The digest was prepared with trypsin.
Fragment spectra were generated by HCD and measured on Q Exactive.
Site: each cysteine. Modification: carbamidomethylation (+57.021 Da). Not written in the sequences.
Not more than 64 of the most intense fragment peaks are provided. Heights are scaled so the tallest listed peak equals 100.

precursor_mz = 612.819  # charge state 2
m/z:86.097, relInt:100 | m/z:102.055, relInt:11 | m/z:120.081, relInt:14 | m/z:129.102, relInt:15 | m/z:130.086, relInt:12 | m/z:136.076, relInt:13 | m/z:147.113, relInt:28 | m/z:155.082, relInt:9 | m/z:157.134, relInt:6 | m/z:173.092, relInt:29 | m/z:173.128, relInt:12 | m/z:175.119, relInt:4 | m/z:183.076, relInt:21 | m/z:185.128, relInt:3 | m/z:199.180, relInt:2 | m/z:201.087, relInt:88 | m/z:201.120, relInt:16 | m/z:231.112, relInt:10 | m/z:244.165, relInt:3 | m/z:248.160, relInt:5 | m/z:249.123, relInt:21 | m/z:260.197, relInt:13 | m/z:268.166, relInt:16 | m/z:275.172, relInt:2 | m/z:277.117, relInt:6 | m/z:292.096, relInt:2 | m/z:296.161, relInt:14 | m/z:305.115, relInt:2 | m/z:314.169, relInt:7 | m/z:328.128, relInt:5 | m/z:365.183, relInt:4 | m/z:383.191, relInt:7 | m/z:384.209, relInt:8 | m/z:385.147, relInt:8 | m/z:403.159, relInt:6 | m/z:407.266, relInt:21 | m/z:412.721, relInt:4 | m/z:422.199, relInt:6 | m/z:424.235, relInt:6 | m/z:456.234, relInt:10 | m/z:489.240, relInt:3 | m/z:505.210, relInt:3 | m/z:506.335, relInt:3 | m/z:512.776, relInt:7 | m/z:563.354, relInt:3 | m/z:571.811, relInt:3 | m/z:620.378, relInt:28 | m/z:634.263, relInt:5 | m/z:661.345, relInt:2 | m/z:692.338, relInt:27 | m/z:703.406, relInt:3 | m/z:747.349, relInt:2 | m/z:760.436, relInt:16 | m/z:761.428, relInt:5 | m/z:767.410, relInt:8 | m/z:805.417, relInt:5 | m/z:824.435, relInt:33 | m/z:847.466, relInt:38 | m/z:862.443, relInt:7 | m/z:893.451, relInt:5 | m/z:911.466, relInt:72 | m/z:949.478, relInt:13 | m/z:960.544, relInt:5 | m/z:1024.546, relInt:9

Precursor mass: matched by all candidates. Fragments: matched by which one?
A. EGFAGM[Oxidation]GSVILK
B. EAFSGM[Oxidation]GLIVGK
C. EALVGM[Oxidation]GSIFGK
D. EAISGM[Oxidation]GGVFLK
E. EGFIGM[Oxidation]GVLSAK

Which one? D, EAISGM[Oxidation]GGVFLK.

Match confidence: near certain
Assignments:
- 147.11: y1
- 260.20: y2
- 407.27: y3
- 506.34: y4
- 563.35: y5
- 620.38: y6
- 767.41: y7
- 384.21: y7++
- 824.44: y8
- 412.72: y8++
- 911.47: y9
- 456.23: y9++
- 1024.55: y10
- 512.78: y10++
- 201.09: b2
- 314.17: b3
- 129.10: y1-H2O
- 130.09: y1-NH3
- 760.44: y8-CH4SO
- 847.47: y9-CH4SO
- 893.45: y9-H2O
- 424.24: y9-CH4SO++
- 960.54: y10-CH4SO
- 183.08: b2-H2O
- 296.16: b3-H2O
- 383.19: b4-H2O
- 102.06: a1
- 173.09: a2
- 157.13: AI-CO internal
- 185.13: AI internal
- 292.10: SGM[Oxidation] internal
- 86.10: imm(L/I)
- 120.08: imm(F)